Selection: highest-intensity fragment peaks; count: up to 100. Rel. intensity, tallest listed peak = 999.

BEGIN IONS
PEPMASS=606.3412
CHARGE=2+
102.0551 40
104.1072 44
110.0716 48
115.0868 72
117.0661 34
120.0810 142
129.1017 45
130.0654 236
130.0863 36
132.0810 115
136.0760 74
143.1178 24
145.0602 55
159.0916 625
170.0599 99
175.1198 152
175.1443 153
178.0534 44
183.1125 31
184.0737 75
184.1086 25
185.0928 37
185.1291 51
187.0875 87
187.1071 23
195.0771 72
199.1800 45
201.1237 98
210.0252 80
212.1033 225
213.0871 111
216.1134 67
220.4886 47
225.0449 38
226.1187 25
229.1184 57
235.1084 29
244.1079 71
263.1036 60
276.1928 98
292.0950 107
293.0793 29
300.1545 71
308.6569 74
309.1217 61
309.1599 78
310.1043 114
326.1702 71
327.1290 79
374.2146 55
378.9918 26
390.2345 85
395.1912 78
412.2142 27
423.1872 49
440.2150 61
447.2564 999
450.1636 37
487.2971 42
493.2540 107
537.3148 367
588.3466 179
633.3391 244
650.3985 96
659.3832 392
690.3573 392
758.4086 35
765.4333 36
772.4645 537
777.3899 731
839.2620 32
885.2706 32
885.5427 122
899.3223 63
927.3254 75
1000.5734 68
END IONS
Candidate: NPDILATLAQR
Estimated probability: 99%
Chemical formula: C52H90N16O17
Precursor mass error: +0.7 ppm
Share of listed intensity explained: 25%
Backbone bonds with an ion: 8 of 10
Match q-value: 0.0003
Observed mass: 1210.668 Da
Residues the ladder does not order: N1-P2, A9-Q10
Identified fragments: 175.1198 -> y1, 184.1086 -> a2, 195.0771 -> b2-NH3, 212.1033 -> b2, 309.1217 -> b3-H2O, 310.1043 -> b3-NH3, 326.1702 -> int. PDI, 327.1290 -> b3, 374.2146 -> y3, 423.1872 -> b4-NH3, 440.2150 -> b4, 487.2971 -> y4, 588.3466 -> y5, 659.3832 -> y6, 772.4645 -> y7, 885.5427 -> y8, 1000.5734 -> y9

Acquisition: enzyme=trypsin. Recorded on Orbitrap Fusion. The peak lists were processed by MaxQuant, which moves fragments of known charge to their 1+ m/z.